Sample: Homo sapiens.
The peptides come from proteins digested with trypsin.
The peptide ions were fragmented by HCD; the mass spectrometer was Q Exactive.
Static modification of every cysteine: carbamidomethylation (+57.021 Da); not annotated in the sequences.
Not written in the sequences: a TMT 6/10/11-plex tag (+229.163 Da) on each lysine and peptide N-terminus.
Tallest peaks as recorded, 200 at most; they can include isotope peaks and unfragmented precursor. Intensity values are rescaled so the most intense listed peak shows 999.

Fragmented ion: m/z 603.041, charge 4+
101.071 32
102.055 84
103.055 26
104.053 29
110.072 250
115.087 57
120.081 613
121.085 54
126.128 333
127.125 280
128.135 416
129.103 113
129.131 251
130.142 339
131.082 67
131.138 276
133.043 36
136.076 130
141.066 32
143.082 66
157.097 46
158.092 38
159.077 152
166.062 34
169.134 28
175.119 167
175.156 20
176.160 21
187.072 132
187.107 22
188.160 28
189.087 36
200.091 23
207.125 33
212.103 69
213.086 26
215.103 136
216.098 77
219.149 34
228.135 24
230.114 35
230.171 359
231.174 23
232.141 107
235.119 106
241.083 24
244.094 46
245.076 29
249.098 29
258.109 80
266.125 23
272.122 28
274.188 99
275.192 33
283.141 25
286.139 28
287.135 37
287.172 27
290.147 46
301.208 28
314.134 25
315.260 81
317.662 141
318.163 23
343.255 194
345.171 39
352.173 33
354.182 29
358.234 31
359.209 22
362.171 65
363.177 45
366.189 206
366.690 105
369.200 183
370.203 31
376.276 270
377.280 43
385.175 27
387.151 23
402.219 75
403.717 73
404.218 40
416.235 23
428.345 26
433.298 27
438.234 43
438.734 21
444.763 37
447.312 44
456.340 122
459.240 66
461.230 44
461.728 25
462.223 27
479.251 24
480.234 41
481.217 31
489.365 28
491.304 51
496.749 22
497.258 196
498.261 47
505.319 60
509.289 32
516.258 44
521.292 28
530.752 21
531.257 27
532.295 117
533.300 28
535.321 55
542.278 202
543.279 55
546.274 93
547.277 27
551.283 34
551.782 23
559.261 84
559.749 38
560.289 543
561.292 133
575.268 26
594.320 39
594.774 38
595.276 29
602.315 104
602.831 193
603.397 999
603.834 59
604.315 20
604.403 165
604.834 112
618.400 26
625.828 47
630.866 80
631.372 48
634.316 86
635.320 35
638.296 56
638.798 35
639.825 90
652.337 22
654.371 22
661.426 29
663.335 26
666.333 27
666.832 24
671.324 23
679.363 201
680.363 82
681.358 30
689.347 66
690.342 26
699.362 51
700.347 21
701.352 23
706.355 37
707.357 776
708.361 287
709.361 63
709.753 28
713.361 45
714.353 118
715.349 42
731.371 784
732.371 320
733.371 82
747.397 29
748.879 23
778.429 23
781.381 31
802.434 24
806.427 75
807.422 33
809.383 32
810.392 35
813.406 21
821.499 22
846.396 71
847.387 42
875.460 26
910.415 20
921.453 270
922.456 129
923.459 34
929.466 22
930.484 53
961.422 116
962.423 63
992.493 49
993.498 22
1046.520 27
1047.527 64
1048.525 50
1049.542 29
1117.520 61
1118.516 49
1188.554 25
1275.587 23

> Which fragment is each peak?
175.12 y1; 232.14 y2; 369.20 y3; 497.26 y4; 634.32 y5; 317.66 y5^2; 731.37 y6; 366.19 y6^2; 846.40 y7; 961.42 y8; 481.22 y8^2; 530.75 y9^2; 1117.52 y10; 559.26 y10^2; 1188.55 y11; 594.77 y11^2; 1275.59 y12; 638.30 y12^2; 402.22 b2; 459.24 b3; 560.29 b4; 707.36 b5; 806.43 b6; 921.45 b7; 992.49 b8; 158.09 y1-17; 352.17 y3-17; 479.25 y4-18; 480.23 y4-17; 542.28 b4-18; 689.35 b5-18; 532.30 a4; 679.36 a5; 778.43 a6; 115.09 int(AA-28); 129.10 int(GV-28); 131.08 int(GT-28); 141.07 int(GT-18); 143.08 int(AA); 157.10 int(GV); 159.08 int(GT); 187.07 int(DA); 187.11 int(VD-28); 207.13 int(PH-28); 212.10 int(AAS-18); 213.09 int(DP); 215.10 int(VD); 216.10 int(SAG); 228.14 int(AGV); 230.11 int(AAS); 235.12 int(PH); 258.11 int(DAA); 266.13 int(HQ); 272.12 int(GVD); 286.14 int(VDA); 287.14 int(ASAG); 362.17 int(FVD); 363.18 int(PHQ); 387.15 int(GVDD); 101.07 imm(Q); 110.07 imm(H); 120.08 imm(F); 230.17 intact tag; 126.13 tag reporter; 127.13 tag reporter; 128.14 tag reporter; 129.13 tag reporter; 130.14 tag reporter; 131.14 tag reporter; 121.09 imm(F) iso1; 231.17 intact tag iso1; 318.16 y5^2 iso1; 366.69 y6^2 iso1; 370.20 y3 iso1; 498.26 y4 iso1; 531.26 y9^2 iso1; 533.30 a4 iso1; 543.28 b4-18 iso1; 561.29 b4 iso1; 595.28 y11^2 iso1; 635.32 y5 iso1; 638.80 y12^2 iso1; 680.36 a5 iso1; 708.36 b5 iso1; 709.36 b5 iso2; 732.37 y6 iso1; 733.37 y6 iso2; 922.46 b7 iso1; 923.46 b7 iso2; 962.42 y8 iso1; 993.50 b8 iso1; 1118.52 y10 iso1

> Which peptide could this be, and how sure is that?
1. GDGTFVDAAASAGVDDPHQHGR (99%)

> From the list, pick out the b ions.
b2, b3, b4, b5, b6, b7 and b8.

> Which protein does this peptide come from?
Cartilage acidic protein 1 (CRTAC1, Q9NQ79), residues 272 to 293.

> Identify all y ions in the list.
y1, y2, y3, y4, y5, y6, y7, y8, y9, y10, y11 and y12.

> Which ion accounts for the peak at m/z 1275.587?
The signal at m/z 1275.587 corresponds to y12, namely the last 12 residues (SAGVDDPHQHGR), charge 1+.